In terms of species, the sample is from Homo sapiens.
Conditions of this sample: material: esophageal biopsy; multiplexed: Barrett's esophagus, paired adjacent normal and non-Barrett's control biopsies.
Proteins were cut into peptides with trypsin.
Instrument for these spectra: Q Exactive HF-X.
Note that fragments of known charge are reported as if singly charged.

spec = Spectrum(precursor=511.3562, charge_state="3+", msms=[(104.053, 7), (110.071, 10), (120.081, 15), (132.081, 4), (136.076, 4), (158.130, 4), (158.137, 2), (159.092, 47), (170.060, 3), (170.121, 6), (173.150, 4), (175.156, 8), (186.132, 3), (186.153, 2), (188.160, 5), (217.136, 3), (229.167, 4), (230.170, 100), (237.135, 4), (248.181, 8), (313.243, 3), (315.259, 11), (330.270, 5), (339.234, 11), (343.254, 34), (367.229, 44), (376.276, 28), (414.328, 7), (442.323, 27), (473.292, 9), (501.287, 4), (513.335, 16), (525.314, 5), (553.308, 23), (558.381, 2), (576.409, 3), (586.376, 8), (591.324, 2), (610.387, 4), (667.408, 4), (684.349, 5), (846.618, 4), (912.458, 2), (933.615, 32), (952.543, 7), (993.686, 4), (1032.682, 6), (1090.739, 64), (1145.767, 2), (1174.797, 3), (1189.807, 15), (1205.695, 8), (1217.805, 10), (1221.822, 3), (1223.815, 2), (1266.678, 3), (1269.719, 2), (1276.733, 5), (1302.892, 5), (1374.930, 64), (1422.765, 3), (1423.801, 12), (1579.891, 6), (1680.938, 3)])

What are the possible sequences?
(tmt)-LVPFLK(tmt)K(tmt)
Certainty: 95%

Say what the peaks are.
230.170 is tag ion; 1090.739 is y5+; 343.254 is b1+; 376.276 is y1+; 442.323 is b2+; 120.081 is imm. F; 1189.807 is y6+; 315.259 is a1+; 414.328 is a2+; 993.686 is y4+; 846.618 is y3+

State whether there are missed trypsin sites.
1 altogether: after K6.

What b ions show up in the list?
b1 and b2.